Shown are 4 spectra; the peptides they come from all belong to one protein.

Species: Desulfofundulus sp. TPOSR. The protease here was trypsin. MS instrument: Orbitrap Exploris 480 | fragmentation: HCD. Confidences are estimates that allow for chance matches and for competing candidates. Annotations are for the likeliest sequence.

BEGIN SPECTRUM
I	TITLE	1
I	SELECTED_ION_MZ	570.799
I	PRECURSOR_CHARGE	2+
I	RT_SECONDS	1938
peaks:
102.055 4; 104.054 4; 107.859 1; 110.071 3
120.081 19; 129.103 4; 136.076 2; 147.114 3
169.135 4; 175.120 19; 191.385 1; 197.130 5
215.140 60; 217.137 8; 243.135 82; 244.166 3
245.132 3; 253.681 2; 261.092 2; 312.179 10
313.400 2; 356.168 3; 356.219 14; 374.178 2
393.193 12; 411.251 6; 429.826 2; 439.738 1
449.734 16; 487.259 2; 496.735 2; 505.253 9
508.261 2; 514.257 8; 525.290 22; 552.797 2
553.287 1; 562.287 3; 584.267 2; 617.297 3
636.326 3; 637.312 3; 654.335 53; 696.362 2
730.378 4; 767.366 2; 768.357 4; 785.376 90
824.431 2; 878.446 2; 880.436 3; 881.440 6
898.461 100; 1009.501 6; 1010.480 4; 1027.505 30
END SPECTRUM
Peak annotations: 175.120: y1+ +R, 312.179: y2+ +H, 411.251: y3+ +V, 525.290: y4+ +N, 654.335: y5+ +E, 785.376: y6+ +M, 393.193: y6++, 898.461: y7+ +I, 449.734: y7++, 1027.505: y8+ +E, 514.257: y8++, 243.135: b2+ +IE, 356.219: b3+ +I, 487.259: b4+ +M, 508.261: y4-NH3+, 636.326: y5-H2O+, 637.312: y5-NH3+, 767.366: y6-H2O+, 768.357: y6-NH3+, 881.440: y7-NH3+, 1009.501: y8-H2O+, 1010.480: y8-NH3+, 505.253: y8-H2O++, 215.140: a2+, 562.287: p-NH3++, 217.137: internal IM-CO, 245.132: internal IM, 261.092: internal ME, 356.168: internal EIM-H2O, 374.178: internal EIM, 102.055: imm E, 104.054: imm M, 110.071: imm H
Peptide matches:
* IEIMENVHR (prob. 0.99)

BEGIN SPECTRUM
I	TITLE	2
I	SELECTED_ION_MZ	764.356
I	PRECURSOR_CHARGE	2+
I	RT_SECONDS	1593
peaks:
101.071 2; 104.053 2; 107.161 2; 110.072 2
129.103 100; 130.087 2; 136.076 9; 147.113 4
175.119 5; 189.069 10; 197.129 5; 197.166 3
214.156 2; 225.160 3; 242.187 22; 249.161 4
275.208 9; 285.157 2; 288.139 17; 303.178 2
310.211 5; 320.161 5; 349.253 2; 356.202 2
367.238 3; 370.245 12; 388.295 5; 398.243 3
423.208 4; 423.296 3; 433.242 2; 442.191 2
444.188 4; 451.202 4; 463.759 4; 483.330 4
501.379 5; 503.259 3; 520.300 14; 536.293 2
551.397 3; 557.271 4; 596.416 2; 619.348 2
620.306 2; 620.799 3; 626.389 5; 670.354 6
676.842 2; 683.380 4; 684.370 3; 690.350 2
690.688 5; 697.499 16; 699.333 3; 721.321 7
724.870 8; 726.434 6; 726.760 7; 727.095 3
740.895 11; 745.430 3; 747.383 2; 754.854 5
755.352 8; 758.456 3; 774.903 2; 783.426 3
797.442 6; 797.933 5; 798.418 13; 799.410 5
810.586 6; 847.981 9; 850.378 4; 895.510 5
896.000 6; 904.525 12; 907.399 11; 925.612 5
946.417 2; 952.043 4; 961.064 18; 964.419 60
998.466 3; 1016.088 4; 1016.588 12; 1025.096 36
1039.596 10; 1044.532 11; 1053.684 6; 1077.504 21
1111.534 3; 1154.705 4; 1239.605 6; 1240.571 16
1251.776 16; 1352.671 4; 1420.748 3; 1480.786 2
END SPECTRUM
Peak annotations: 175.119: y1+ +R, 303.178: y3+ +GA, 503.259: y5+ +AE, 850.378: y8+ +ESM, 907.399: y9+ +G, 964.419: y10+ +G, 1077.504: y11+ +L, 1240.571: y12+ +Y, 189.069: b2+ +MG, 288.139: b3+ +V, 451.202: b4+ +Y, 946.417: y10-H2O+, 423.208: a4+, 755.352: p-H2O++, 320.161: internal GVY, 433.242: internal GVYL, 104.053: imm M, 136.076: imm Y
Peptide matches:
* MGVYLGGESMAEGAR (prob. 0.99)

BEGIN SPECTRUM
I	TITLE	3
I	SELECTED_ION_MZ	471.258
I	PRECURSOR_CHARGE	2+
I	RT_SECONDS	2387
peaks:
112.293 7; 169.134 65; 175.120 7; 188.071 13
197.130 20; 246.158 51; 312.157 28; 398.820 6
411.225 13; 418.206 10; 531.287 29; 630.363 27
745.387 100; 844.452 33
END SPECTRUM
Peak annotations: 175.120: y1+ +R, 246.158: y2+ +A, 418.206: y4+ +GD, 531.287: y5+ +L, 630.363: y6+ +V, 745.387: y7+ +D, 844.452: y8+ +V, 197.130: b2+ +PV, 312.157: b3+ +D, 411.225: b4+ +V, 169.134: a2+
Peptide matches:
* PVDVLGDAR (prob. 0.99)

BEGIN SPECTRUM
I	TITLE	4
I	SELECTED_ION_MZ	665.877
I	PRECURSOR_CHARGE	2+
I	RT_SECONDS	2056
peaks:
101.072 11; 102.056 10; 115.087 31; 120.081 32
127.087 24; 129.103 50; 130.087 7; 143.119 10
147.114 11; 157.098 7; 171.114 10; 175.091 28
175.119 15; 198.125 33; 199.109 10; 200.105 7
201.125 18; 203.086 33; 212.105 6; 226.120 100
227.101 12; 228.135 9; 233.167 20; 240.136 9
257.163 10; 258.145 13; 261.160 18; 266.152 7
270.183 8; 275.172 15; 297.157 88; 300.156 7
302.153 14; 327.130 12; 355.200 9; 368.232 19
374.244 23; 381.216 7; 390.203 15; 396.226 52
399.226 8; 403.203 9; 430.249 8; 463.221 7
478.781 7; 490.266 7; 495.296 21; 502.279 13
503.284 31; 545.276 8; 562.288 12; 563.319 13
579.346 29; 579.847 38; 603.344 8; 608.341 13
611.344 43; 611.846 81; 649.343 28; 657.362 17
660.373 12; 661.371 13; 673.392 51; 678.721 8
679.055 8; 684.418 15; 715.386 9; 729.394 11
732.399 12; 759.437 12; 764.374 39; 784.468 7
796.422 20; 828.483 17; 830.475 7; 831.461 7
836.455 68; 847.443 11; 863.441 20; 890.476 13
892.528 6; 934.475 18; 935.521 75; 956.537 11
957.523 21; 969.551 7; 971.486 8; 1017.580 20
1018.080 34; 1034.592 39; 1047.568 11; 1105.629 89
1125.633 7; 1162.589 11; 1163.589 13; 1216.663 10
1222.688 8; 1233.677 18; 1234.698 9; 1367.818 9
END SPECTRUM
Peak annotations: 147.114: y1+ +K, 275.172: y2+ +Q, 374.244: y3+ +V, 503.284: y4+ +E, 673.392: y6+ +GI, 836.455: y7+ +Y, 935.521: y8+ +V, 1034.592: y9+ +V, 1105.629: y10+ +A, 1233.677: y11+ +Q, 226.120: b2+ +PQ, 297.157: b3+ +A, 396.226: b4+ +V, 495.296: b5+ +V, 715.386: b7+ +YG, 129.103: y1-H2O+, 130.087: y1-NH3+, 257.163: y2-H2O+, 258.145: y2-NH3+, 1216.663: y11-NH3+, 608.341: y11-H2O++, 198.125: a2+, 368.232: a4+, 657.362: p-NH3++, 143.119: internal AV-CO, 171.114: internal AV, 200.105: internal QA, 228.135: internal VQ, 270.183: internal AVV, 300.156: internal GIE, 399.226: internal GIEV, 463.221: internal YGIE, 101.072: imm Q, 102.056: imm E
Peptide matches:
* PQAVVYGIEVQK (prob. 0.99)

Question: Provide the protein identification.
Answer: Acetyltransferase (SAMN02745219_01243, A0A1M6ELP2, Desulfofundulus thermosubterraneus).

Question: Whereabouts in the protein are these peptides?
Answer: PVDVLGDAR (320-328), MGVYLGGESMAEGAR (380-394), IEIMENVHR (530-538), PQAVVYGIEVQK (541-552).

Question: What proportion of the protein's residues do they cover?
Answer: The covered part amounts to 45 of 671 residues (7%).